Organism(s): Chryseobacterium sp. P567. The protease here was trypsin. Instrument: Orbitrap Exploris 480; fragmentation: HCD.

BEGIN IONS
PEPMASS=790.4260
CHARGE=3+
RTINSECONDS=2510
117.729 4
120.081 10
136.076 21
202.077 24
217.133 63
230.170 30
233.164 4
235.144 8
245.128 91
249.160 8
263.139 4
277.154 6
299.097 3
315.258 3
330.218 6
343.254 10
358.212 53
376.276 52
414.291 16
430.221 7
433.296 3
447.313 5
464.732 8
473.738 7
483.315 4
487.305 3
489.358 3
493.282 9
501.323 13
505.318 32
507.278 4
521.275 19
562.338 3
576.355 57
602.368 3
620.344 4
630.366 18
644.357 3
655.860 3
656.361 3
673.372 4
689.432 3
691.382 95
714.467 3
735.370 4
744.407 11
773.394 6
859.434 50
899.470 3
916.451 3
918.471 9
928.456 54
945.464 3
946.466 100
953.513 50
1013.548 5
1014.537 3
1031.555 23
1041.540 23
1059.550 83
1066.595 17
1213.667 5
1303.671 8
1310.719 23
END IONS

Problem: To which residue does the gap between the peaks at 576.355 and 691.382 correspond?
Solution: The difference is 115.027, which corresponds to aspartate (D), residue mass 115.027.

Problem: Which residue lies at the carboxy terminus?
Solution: Residue: lysine (K).

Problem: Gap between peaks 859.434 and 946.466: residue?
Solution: The observed gap, 87.032, agrees with the residue mass of serine (S), 87.032.

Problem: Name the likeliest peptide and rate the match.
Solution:
- [+229.1629]-LASENDSIPFLYVDAEK[+229.1629]: 99%

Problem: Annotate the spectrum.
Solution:
m/z 376.276: y1 +K[+229.1629]
m/z 505.318: y2 +E
m/z 576.355: y3 +A
m/z 691.382: y4 +D
m/z 953.513: y6 +YV
m/z 1066.595: y7 +L
m/z 1213.667: y8 +F
m/z 1310.719: y9 +P
m/z 655.860: y9 2+
m/z 343.254: b1 +[+229.1629]-L
m/z 414.291: b2 +A
m/z 501.323: b3 +S
m/z 630.366: b4 +E
m/z 744.407: b5 +N
m/z 859.434: b6 +D
m/z 946.466: b7 +S
m/z 1059.550: b8 +I
m/z 1303.671: b10 +PF
m/z 487.305: y2-H2O
m/z 673.372: y4-H2O
m/z 483.315: b3-H2O
m/z 928.456: b7-H2O
m/z 1041.540: b8-H2O
m/z 315.258: a1
m/z 602.368: a4
m/z 918.471: a7
m/z 1031.555: a8
m/z 217.133: internal PF-CO
m/z 235.144: internal YV-CO
m/z 245.128: internal PF
m/z 249.160: internal LY-CO
m/z 263.139: internal YV
m/z 277.154: internal LY
m/z 358.212: internal IPF
m/z 521.275: internal PFLY
m/z 620.344: internal PFLYV
m/z 735.370: internal PFLYVD
m/z 120.081: Imm-F
m/z 136.076: Imm-Y
m/z 230.170: tag ion
m/z 656.361: y9 2+ M+1

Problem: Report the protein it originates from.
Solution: Thioredoxin (EU348_21305, A0A411DT56, Chryseobacterium indologenes), residues 42 to 58.

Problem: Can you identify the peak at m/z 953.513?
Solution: m/z 953.513 is identified as y6, representing the last 6 residues (YVDAEK), charge 1+.

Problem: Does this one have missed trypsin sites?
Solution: No, none.